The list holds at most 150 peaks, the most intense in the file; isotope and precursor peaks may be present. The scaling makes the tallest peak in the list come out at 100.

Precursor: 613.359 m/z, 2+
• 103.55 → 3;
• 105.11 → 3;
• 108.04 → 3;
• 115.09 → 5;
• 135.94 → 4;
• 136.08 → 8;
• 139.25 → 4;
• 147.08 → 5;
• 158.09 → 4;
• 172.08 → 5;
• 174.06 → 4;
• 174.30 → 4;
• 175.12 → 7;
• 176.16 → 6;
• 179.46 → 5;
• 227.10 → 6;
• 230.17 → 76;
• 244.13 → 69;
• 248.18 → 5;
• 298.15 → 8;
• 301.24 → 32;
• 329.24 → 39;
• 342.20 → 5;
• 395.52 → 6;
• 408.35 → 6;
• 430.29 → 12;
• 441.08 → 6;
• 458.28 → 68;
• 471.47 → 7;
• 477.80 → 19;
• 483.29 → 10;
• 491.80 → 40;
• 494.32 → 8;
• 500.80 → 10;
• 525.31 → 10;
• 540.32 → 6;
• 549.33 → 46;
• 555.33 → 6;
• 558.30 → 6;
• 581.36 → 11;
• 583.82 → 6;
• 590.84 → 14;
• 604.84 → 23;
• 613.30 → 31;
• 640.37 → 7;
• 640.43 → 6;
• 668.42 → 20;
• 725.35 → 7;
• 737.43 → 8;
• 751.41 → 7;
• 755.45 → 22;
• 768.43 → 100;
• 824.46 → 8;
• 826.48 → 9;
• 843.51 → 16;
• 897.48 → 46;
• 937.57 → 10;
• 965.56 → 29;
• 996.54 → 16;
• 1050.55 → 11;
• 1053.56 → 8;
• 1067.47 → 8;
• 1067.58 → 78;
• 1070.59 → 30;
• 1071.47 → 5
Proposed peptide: [TMT6plex]-VEPLSARPQ (0.99)
Mods: a TMT 6/10/11-plex tag on the N-terminus; Elemental formula: C51[13C]4H93N14[15N]O16; Matched intensity: 57%; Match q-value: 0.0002; Measured neutral mass: 1224.703 Da
Peak annotations:
m/z 147.08: y1
m/z 244.13: y2
m/z 558.30: y5
m/z 768.43: y7
m/z 897.48: y8
m/z 329.24: b1
m/z 458.28: b2
m/z 555.33: b3
m/z 668.42: b4
m/z 755.45: b5
m/z 826.48: b6
m/z 491.80: b7++
m/z 540.32: b8++
m/z 227.10: y2-NH3
m/z 751.41: y7-NH3
m/z 965.56: b7-NH3
m/z 301.24: a1
m/z 430.29: a2
m/z 604.84: p-NH3++
m/z 525.31: PLSAR internal
m/z 230.17: cleaved tag

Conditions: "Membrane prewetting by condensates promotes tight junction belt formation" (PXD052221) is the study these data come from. The sample was sourced from Canis lupus familiaris. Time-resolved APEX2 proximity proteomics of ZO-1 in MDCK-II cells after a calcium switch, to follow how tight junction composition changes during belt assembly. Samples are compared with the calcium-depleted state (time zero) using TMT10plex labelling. Recorded for this sample: strain: MDCK-II. The protein sample was treated with trypsin for digestion. The mass spectrometer was Orbitrap Fusion Lumos.